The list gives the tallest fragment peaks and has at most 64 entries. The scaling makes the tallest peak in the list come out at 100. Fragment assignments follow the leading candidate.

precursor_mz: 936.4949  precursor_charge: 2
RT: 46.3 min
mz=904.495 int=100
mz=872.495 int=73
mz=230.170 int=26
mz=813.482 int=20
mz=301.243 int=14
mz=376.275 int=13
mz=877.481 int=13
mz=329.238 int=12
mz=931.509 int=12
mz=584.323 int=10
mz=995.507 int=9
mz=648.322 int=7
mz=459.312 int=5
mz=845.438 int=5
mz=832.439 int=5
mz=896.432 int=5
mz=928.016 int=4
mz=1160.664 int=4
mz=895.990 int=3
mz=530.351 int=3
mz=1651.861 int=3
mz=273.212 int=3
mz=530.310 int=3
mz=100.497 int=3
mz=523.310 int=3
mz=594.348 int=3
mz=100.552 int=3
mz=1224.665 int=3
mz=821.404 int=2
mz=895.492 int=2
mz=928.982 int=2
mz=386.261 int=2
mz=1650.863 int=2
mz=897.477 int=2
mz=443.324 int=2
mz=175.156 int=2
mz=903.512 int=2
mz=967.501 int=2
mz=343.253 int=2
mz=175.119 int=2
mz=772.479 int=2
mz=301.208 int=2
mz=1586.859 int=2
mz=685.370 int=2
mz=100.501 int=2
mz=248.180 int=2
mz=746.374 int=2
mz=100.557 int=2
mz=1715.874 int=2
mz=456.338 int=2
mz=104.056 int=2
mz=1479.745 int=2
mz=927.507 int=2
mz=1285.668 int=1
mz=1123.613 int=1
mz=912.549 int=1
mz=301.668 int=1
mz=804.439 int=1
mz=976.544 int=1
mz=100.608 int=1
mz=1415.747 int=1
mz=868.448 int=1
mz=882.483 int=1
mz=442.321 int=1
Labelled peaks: {"376.275": "y(1) +K(tmt)", "523.310": "y(2) +M(ox)", "594.348": "y(3) +A", "877.481": "y(5) +PW", "976.544": "y(6) +V", "1123.613": "y(7) +F", "1224.665": "y(8) +T", "329.238": "b(1) +(tmt)-V", "386.261": "b(2) +G", "648.322": "b(4) +M(ox)D", "896.432": "b(6) +TF", "995.507": "b(7) +V", "459.312": "y(2)-CH4SO", "530.351": "y(3)-CH4SO", "813.482": "y(5)-CH4SO", "912.549": "y(6)-CH4SO", "1160.664": "y(8)-CH4SO", "1479.745": "y(11)-CH4SO", "584.323": "b(4)-CH4SO", "685.370": "b(5)-CH4SO", "832.439": "b(6)-CH4SO", "931.509": "b(7)-CH4SO", "1285.668": "b(10)-CH4SO", "301.243": "a(1)", "868.448": "a(6)", "904.495": "p-CH4SO 2+", "230.170": "cleaved tag"}
Ranked matches:
1. (tmt)-VGM(ox)DTFVPWAM(ox)K(tmt) [high, 99%]
Chemical formula: C80[13C]8H136N16[15N]2O22S2
Calculated monoisotopic mass: 1870.9727 Da
Precursor mass error: +1.4 ppm
Backbone bonds with an ion: 9 of 11
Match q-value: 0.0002
Protein: Amino acid ABC transporter substrate-binding protein (DQK91_17565, A0A6P1ZCS0)
Protein positions: 50-61
Observed mass: 1870.975 Da
Order not shown by the fragments: M3-D4, P8-W9

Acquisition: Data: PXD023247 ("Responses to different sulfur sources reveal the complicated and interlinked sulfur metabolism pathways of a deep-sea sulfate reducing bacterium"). Sample organism: Oceanidesulfovibrio marinus. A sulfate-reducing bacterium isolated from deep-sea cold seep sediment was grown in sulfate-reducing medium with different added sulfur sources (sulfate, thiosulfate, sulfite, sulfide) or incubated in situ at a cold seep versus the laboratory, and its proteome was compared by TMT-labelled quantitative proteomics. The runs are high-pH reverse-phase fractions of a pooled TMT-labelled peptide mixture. The sample: run type: fraction series; strain: CS1; material: cells. Peptides were generated by digestion with trypsin. Note that the data were acquired on Q Exactive Plus with HCD fragmentation.